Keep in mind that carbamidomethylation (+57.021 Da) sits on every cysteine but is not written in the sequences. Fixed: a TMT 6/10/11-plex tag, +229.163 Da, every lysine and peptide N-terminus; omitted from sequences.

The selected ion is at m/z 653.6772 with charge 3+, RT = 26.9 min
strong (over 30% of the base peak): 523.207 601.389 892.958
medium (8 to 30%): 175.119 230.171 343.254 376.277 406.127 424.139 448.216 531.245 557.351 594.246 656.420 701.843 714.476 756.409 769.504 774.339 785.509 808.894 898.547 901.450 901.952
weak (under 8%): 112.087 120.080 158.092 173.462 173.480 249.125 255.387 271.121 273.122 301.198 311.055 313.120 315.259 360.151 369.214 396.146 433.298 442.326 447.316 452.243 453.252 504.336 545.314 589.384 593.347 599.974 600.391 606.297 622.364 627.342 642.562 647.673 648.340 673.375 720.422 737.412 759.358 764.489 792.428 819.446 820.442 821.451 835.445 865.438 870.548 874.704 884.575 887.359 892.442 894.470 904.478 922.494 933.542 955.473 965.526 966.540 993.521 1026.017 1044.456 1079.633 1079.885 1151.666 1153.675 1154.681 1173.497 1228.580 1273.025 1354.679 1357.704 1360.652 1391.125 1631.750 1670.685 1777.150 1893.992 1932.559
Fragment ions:
- 175.12: y1 +R
- 448.22: y4 +ASD
- 774.34: y7 +PND
- 531.25: y9^2 +MR
- 701.84: y12^2 +VLE
- 759.36: y13^2 +D
- 808.89: y14^2 +V
- 343.25: b1 +I
- 442.33: b2 +V
- 557.35: b3 +D
- 656.42: b4 +V
- 769.50: b5 +L
- 898.55: b6 +E
- 593.35: b8^2 +MR
- 756.41: b11^2 +PND
- 835.45: b13^2 +AS
- 892.96: b14^2 +D
- 158.09: y1-17
- 273.12: y2-17
- 360.15: y3-17
- 1044.46: y9-17
- 1173.50: y10-17
- 315.26: a1
- 870.55: a6
- 647.67: precursor-18^3
- 112.09: R-17 immonium
- 230.17: whole tag
Leading candidate: IVDVLEMRPNDASDR (confidence 99%)
Molecular formula: C79[13C]4H140N23[15N]O28S
Theoretical neutral mass: 1958.0094 Da
Mass error: +0.2 ppm
Bond coverage: 10 of 14
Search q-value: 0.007
Protein: Carbonic anhydrase 2 (CAH2, P24258)
Location: 140-154
Taxon: Chlamydomonas reinhardtii
Order not shown by the fragments: M7-R8, P9-D11, A12-S13

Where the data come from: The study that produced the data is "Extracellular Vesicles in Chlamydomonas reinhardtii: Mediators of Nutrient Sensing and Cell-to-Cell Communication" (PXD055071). The material is from Chlamydomonas reinhardtii. Conditions of this sample: material: extracellular vesicles from culture medium. Digestion of the proteins employed trypsin. MS2 spectra: HCD, acquired on Orbitrap Fusion.